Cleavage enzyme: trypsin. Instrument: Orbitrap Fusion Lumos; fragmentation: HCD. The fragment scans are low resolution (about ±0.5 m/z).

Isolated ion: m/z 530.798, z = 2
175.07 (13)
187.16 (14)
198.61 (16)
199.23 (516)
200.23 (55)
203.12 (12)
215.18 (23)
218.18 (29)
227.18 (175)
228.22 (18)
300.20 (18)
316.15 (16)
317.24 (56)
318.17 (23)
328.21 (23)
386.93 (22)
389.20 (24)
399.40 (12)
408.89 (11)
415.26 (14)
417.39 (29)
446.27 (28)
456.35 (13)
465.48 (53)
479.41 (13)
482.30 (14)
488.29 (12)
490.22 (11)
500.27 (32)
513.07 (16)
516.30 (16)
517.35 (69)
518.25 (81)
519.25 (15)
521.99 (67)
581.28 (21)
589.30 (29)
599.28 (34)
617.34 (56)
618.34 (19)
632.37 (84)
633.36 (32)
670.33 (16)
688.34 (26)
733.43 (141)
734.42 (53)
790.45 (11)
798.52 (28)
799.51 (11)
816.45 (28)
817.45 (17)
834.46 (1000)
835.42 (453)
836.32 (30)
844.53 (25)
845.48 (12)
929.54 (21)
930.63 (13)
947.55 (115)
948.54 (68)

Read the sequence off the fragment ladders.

The 2+ precursor at m/z 530.798 corresponds to a neutral mass of 1059.581 Da.

y ladder from the C-terminus, baseline water + proton = 19.018:
y2 218.18: +199.16 = a gap consistent with A + K/Q
y3 317.24: +99.06 = V
y4 446.27: +129.03 = E
y5 517.35: +71.08 = A
y6 632.37: +115.02 = D
y7 733.43: +101.06 = T
y8 834.46: +101.03 = T
y9 947.55: +113.09 = L/I
Step from the final y ion to the whole peptide (MH+): 113.04 = L/I

b series from the N-terminal end, starting value H+ (1.007):
b2 227.18: +226.17 = a gap consistent with E + P, or L/I + L/I
b3 328.21: +101.03 = T

These singly charged ions give only part of the sequence: LLTTDAEV[199.16 Da]. L stands for leucine or isoleucine, which have the same mass.

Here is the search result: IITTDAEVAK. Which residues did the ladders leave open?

AK accounts for the 199.16 gap (calc. 199.132).
The peptide's calculated mass is 1059.581 Da.

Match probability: 99%
Ion assignments: y2 (218.18), y3 (317.24), y4 (446.27), y5 (517.35), y6 (632.37), y7 (733.43), y8 (834.46), y9 (947.55), b2 (227.18), b3 (328.21), y5-NH3 (500.27), y8-H2O (816.45), y9-H2O (929.54), a2 (199.23), precursor-H2O 2+ (521.99), y6 iso1 (633.36), y7 iso1 (734.42), y8 iso1 (835.42), y9-H2O iso1 (930.63), y9 iso1 (948.54)